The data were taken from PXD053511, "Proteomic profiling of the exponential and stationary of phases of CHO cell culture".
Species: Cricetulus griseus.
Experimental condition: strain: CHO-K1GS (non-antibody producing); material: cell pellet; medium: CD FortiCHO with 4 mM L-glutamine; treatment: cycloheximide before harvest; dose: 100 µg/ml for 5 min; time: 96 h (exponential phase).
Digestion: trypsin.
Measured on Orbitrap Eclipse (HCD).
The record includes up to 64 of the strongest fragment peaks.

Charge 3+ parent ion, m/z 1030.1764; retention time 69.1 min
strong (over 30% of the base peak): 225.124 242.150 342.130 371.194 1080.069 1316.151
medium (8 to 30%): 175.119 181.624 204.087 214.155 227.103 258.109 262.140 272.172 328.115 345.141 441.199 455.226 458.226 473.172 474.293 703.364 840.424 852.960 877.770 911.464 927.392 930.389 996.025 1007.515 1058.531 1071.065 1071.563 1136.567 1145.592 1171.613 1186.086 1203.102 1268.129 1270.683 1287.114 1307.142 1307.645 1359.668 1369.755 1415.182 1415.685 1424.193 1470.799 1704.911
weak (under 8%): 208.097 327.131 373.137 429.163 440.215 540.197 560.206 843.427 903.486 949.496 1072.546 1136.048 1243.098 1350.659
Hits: {"LQESPEDMPAGQTPHTVVLFAHNDLVDK": "99%"}
Calculated monoisotopic mass: 3087.4971 Da | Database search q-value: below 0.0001 | Neutral mass: 3087.507 Da
Interpreted peaks:
mz,ion
214.155,a2
225.124,b2-NH3
227.103,internal-PE
242.150,b2
258.109,internal-QE
262.140,y2
327.131,internal-QES-H2O
342.130,internal-PED
345.141,internal-QES
371.194,b3
429.163,internal-SPED
440.215,b4-H2O
441.199,b4-NH3
455.226,internal-PAGQT
458.226,b4
473.172,internal-PEDM
474.293,y4
703.364,y6
840.424,y7
852.960,y15++
903.486,y16++
911.464,y8
930.389,b8
996.025,y18++
1058.531,y9
1071.065,y20-H2O++
1071.563,y20-NH3++
1080.069,y20++
1145.592,y21++
1171.613,y10
1203.102,y22++
1270.683,y11
1307.142,y24-H2O++
1307.645,y24-NH3++
1316.151,y24++
1350.659,y25-H2O++
1359.668,y25++
1369.755,y12
1415.182,y26-H2O++
1415.685,y26-NH3++
1424.193,y26++
1470.799,y13
1704.911,y15